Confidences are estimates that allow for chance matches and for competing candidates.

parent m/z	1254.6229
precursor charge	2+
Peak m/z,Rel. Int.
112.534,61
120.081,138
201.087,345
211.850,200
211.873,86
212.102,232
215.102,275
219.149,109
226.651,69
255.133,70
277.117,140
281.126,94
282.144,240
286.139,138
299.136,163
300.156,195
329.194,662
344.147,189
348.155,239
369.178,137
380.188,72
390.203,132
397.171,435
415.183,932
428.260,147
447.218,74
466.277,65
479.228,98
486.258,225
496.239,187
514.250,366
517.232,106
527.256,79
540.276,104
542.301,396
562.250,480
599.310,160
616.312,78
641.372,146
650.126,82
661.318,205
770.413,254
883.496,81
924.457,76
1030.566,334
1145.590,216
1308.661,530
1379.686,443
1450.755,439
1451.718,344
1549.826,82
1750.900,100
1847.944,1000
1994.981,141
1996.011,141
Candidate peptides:
  EAVDVFPNSVAAYDFLEVNVPRG (secure, 99%)
Modifications: none
Calculated monoisotopic mass: 2507.2333 Da
Precursor mass error: -0.8 ppm
Explained intensity: 75%
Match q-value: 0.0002
Stretches of unproven order: E1-A2, N8-S9, P21-G23
Annotated peaks:
m/z 329.19: y3
m/z 428.26: y4
m/z 542.30: y5
m/z 641.37: y6
m/z 770.41: y7
m/z 883.50: y8
m/z 1030.57: y9
m/z 1145.59: y10
m/z 1308.66: y11
m/z 1379.69: y12
m/z 1450.76: y13
m/z 1549.83: y14
m/z 1750.90: y16
m/z 1847.94: y17
m/z 924.46: y17^2
m/z 1994.98: y18
m/z 201.09: b2
m/z 300.16: b3
m/z 415.18: b4
m/z 514.25: b5
m/z 661.32: b6
m/z 282.14: b3-18
m/z 397.17: b4-18
m/z 496.24: b5-18
m/z 486.26: a5
m/z 212.10: internal PN
m/z 215.10: internal VD
m/z 281.13: internal PNS-18
m/z 286.14: internal AVD
m/z 299.14: internal PNS
m/z 390.20: internal FLE
m/z 540.28: internal PNSVAA
m/z 120.08: immonium F

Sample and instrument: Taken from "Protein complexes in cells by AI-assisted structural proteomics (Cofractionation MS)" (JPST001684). Sample origin: Bacillus subtilis subsp. subtilis str. 168. Conditions of this sample: strain: 168. Cleaved with trypsin. Measurements were performed with Q Exactive as the instrument.